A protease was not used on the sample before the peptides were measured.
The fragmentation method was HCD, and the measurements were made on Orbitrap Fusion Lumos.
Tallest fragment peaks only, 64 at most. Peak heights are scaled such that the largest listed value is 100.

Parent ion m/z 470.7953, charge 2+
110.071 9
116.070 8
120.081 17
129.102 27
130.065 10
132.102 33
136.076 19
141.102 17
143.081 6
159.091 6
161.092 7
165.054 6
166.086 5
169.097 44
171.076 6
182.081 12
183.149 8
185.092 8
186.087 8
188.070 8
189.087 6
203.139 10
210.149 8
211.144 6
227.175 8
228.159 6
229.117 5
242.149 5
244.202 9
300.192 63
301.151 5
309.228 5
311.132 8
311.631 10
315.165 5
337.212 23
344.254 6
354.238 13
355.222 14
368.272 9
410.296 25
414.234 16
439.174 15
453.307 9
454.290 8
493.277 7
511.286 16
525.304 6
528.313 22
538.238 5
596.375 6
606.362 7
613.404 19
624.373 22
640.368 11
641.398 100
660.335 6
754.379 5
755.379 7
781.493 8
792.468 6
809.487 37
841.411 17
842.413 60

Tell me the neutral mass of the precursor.
It comes to 939.576 Da, via (m/z − 1.00728) × 2.

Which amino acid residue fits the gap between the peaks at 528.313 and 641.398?
The interval measures 113.085 and matches leucine or isoleucine (L/I), residue mass 113.084.

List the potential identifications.
1. KVVSNLPAI (confidence 0.99)

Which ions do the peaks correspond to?
132.102 y1 | 203.139 y2 | 300.192 y3 | 528.313 b5 | 641.398 b6 | 809.487 b8 | 211.144 b2-NH3 | 309.228 b3-H2O | 511.286 b5-NH3 | 624.373 b6-NH3 | 792.468 b8-NH3 | 613.404 a6 | 781.493 a8 | 301.151 internal VSN | 315.165 internal SNL | 414.234 internal VSNL